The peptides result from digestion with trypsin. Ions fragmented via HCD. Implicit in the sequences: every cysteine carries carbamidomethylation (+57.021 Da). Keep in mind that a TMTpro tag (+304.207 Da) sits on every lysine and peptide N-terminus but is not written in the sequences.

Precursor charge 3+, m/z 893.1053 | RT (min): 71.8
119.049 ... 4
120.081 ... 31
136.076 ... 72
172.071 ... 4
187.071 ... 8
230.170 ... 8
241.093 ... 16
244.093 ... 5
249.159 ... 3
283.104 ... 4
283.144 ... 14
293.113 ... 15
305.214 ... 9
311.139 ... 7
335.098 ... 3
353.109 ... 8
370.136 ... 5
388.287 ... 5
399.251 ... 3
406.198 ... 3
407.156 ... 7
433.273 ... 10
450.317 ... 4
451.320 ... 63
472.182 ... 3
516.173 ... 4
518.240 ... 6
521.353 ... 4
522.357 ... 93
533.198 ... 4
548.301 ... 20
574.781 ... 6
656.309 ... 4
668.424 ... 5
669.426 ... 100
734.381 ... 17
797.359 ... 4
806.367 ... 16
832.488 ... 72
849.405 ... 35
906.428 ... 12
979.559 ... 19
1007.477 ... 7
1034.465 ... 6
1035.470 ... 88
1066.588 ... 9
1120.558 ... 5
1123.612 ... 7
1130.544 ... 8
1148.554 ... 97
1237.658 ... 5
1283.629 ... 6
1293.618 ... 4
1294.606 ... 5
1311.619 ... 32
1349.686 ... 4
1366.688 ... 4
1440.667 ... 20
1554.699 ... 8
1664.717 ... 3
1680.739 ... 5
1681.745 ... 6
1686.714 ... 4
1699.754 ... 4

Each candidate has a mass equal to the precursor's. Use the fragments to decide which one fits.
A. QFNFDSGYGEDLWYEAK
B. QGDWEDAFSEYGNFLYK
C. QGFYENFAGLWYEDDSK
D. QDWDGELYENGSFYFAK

D: QDWDGELYENGSFYFAK.

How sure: high
Annotated peaks:
m/z 451.320: y1 +K
m/z 522.357: y2 +A
m/z 669.426: y3 +F
m/z 832.488: y4 +Y
m/z 979.559: y5 +F
m/z 1066.588: y6 +S
m/z 1123.612: y7 +G
m/z 1237.658: y8 +N
m/z 1366.688: y9 +E
m/z 433.273: b1 +Q
m/z 548.301: b2 +D
m/z 734.381: b3 +W
m/z 849.405: b4 +D
m/z 906.428: b5 +G
m/z 1035.470: b6 +E
m/z 1148.554: b7 +L
m/z 1311.619: b8 +Y
m/z 1440.667: b9 +E
m/z 1554.699: b10 +N
m/z 1130.544: b7-H2O
m/z 1293.618: b8-H2O
m/z 1680.739: b12-H2O
m/z 1681.745: b12-NH3
m/z 1007.477: a6
m/z 1120.558: a7
m/z 1283.629: a8
m/z 172.071: int. NG
m/z 187.071: int. GE
m/z 244.093: int. EN
m/z 283.144: int. FY-CO
m/z 293.113: int. YE
m/z 311.139: int. FY
m/z 406.198: int. ELY
m/z 407.156: int. YEN
m/z 120.081: imm(F)
m/z 136.076: imm(Y)
m/z 305.214: tag ion